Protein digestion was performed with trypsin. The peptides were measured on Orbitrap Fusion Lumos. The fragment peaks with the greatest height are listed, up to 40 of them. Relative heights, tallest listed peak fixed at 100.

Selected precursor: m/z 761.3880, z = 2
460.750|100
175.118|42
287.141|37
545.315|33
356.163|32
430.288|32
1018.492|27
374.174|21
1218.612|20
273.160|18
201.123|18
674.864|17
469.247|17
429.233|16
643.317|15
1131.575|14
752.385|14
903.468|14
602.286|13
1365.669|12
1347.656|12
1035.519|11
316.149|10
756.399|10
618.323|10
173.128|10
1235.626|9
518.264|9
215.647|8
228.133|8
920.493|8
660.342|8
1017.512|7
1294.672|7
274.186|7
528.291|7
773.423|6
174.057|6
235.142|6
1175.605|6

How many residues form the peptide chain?
Peptide length = 12 residues.

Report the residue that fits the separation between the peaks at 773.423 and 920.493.
Difference 147.070, in line with phenylalanine (F) (residue mass 147.068).

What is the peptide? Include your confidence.
(ac)-MLSLDFLDDVRR (prob. 0.99)

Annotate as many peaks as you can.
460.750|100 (y7++)
175.118|42 (y1)
287.141|37 (b2)
545.315|33 (y4)
356.163|32 (b3-H2O)
430.288|32 (y3)
1018.492|27 (y8-NH3)
374.174|21 (b3)
1218.612|20 (y10-NH3)
273.160|18 (unassigned)
201.123|18 (int LS)
674.864|17 (y11++)
469.247|17 (b4-H2O)
429.233|16 (int LSLD)
643.317|15 (y5-NH3)
1131.575|14 (y9-NH3)
752.385|14 (precursor-H2O++)
903.468|14 (y7-NH3)
602.286|13 (b5)
1365.669|12 (unassigned)
1347.656|12 (b11)
1035.519|11 (y8)
316.149|10 (int SLD)
756.399|10 (y6-NH3)
618.323|10 (y10++)
173.128|10 (int LS-CO)
1235.626|9 (y10)
518.264|9 (y8++)
215.647|8 (unassigned)
228.133|8 (unassigned)
920.493|8 (y7)
660.342|8 (y5)
1017.512|7 (y8-H2O)
1294.672|7 (unassigned)
274.186|7 (unassigned)
528.291|7 (y4-NH3)
773.423|6 (y6)
174.057|6 (b1)
235.142|6 (unassigned)
1175.605|6 (unassigned)

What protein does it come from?
Signal peptidase complex catalytic subunit SEC11A (SEC11A, P67812), residues 1 to 12.

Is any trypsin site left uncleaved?
Number missed: 1, directly after R11.